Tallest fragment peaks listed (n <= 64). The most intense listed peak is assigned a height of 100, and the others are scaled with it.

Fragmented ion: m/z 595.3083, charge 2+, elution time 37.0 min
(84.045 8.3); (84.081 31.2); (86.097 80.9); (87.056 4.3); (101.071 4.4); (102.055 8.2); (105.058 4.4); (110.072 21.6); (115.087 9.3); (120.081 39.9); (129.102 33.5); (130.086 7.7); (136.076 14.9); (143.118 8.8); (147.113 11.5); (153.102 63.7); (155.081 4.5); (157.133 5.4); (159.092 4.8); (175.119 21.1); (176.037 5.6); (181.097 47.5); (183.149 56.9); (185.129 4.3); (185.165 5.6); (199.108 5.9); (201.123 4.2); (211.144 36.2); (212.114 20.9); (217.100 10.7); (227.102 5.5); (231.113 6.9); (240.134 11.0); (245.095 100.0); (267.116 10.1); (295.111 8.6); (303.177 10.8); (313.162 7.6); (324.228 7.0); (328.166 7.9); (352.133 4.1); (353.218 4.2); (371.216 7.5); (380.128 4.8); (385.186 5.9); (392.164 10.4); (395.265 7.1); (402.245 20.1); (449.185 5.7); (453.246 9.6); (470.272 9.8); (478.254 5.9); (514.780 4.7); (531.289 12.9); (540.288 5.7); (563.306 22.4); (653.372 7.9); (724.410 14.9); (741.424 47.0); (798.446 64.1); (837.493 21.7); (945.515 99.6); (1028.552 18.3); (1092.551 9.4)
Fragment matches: 245.10 -> b2 | 945.52 -> y9 | 86.10 -> immonium L/I | 798.45 -> y8 | 183.15 -> int. PI-CO | 181.10 -> b2-CH4SO | 741.42 -> y7 | 120.08 -> immonium F | 211.14 -> int. PI | 563.31 -> precursor-CH4SO^2 | 175.12 -> y1 | 402.25 -> y4 | 1028.55 -> y10-CH4SO | 531.29 -> y5 | 303.18 -> y3 | 217.10 -> a2 | 392.16 -> b3 | 267.12 -> int. M(+15.99)F-CO | 1092.55 -> y10 | 295.11 -> int. M(+15.99)F | 84.05 -> immonium E-H2O | 102.06 -> immonium E | 328.17 -> b3-CH4SO | 371.22 -> y7^2 | 385.19 -> b4-CH4SO | 449.19 -> b4 | 155.08 -> int. GP | 352.13 -> int. M(+15.99)FG
Ranked matches:
#1 PM(+15.99)FGPIEVGAR - firm, 99%
Modified residues: oxidation on M2
Molecular formula: C53H84N14O15S
Theoretical neutral mass: 1188.5961 Da
Error: +5.0 ppm
Bond coverage: 8 of 10
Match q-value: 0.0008
Protein's organism: Acetivibrio thermocellus
Order taken from the database: P5-I6, G9-A10

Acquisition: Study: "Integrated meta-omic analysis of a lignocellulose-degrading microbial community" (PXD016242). Sample conditions: organism: SEM1b microbial consortium (Ruminiclostridium thermocellum, Coprothermobacter proteolyticus, Methanothermobacter thermautotrophicus and others); material: cells from culture; medium: spruce cellulose medium; time: 23 h. Protein digestion was performed with trypsin. Spectra from Q Exactive, fragmentation method HCD.